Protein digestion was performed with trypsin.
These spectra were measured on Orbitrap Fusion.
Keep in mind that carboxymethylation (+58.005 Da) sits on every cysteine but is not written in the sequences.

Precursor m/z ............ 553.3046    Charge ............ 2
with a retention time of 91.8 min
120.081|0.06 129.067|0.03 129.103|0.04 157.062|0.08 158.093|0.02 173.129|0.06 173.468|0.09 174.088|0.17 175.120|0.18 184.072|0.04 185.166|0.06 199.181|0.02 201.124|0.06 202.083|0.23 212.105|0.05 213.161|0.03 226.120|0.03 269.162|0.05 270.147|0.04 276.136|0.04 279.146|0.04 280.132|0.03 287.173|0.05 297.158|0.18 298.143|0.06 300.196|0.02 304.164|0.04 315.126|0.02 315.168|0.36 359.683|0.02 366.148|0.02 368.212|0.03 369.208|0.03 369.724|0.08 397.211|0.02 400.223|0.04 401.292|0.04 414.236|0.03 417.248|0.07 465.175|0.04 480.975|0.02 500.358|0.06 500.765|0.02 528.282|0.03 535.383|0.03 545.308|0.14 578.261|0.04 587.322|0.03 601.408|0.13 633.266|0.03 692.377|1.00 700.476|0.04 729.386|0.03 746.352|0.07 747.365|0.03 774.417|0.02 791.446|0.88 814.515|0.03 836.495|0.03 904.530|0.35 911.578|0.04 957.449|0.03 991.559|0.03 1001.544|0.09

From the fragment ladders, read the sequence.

Charge 2+ and m/z 553.3046 put the neutral mass of the precursor at 1104.595 Da.

y ladder (C-terminus first), start = water + proton (19.018):
y1 175.120: +156.102 = R
y2 304.164: +129.044 = E
y3 417.248: +113.084 = L/I
y4 545.308: +128.060 = Q
y5 692.377: +147.069 = F
y6 791.446: +99.069 = V
y7 904.530: +113.084 = L/I
y8 991.559: +87.029 = S
From the end of the y ladder to the whole peptide (MH+): 114.04 = N

b fragments, read from the N-terminus, starting with one proton (1.007):
b2 202.083: +201.076 = possibly N + S (order not shown)
b3 315.168: +113.085 = L/I
b4 414.236: +99.068 = V

The peptide NSLVFQLER is the match, with a theoretical mass of 1104.593 Da. The ladders do not distinguish L from I.

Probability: 99%
Ions assigned:
mz,ion
120.081,imm F
158.093,y1-NH3
173.129,internal SL-CO
174.088,a2
175.120,y1
184.072,b2-H2O
185.166,internal LV-CO
201.124,internal SL
202.083,b2
213.161,internal LV
276.136,internal FQ
287.173,a3
297.158,b3-H2O
298.143,b3-NH3
304.164,y2
315.168,b3
397.211,b4-NH3
400.223,y3-NH3
414.236,b4
417.248,y3
528.282,y4-NH3
545.308,y4
692.377,y5
774.417,y6-NH3
791.446,y6
904.530,y7
991.559,y8
Further peaks fit a co-eluting peptide: IPDHDPAPNVTVLLR, charge 3, m/z 552.97; its peaks: y3 401.292, y4 500.358, b5 578.261, y5 601.408, y6 700.476, b7 746.352, y7 814.515, y8 911.578, b9 957.449